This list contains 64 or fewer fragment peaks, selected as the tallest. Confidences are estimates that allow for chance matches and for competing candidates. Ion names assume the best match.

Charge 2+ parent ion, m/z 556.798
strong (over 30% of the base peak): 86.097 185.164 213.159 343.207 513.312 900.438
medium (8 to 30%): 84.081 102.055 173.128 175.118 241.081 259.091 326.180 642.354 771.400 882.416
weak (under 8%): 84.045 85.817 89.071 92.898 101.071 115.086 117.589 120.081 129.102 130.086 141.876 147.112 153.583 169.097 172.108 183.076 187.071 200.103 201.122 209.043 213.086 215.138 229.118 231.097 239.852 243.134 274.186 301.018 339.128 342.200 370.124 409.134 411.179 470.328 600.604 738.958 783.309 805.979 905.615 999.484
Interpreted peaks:
* 84.045 = imm(E-H2O)
* 86.097 = imm(L/I)
* 102.055 = imm(E)
* 169.097 = int PA
* 175.118 = y1
* 185.164 = a2
* 187.071 = int EG
* 201.122 = int VE-CO
* 213.159 = b2
* 229.118 = int VE
* 231.097 = int EE-CO
* 241.081 = int EE-H2O
* 259.091 = int EE
* 326.180 = y3-NH3
* 342.200 = b3
* 343.207 = y3
* 513.312 = y5
* 642.354 = y6
* 771.400 = y7
* 900.438 = y8
Potential peptides:
#1 LVEEEGLPAR: firm
Molecular formula: C48H81N13O17
Calculated mass: 1111.5873 Da
Matched intensity: 75%
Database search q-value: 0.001
Protein match: Purine catabolism protein PucG (pucG, A0A0K2G960)
Observed mass: 1111.581 Da
Order taken from the database: L1-V2, G6-L7, P8-A9

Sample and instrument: Sample source (organism): Nitrospira moscoviensis. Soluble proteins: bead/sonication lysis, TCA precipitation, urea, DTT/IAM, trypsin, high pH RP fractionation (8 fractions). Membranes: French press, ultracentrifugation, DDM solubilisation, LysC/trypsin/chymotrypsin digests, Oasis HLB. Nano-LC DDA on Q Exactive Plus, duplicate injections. Experimental condition: run type: fraction series; strain: M-1; genome: NZ_CP011801.1; material: cells; medium: NOB mineral salts medium with nitrite; setting: membrane bioreactor, steady state; extract: soluble protein fraction, high pH reversed-phase fractionated; fraction: high pH fraction 1. The protein sample was treated with trypsin for digestion.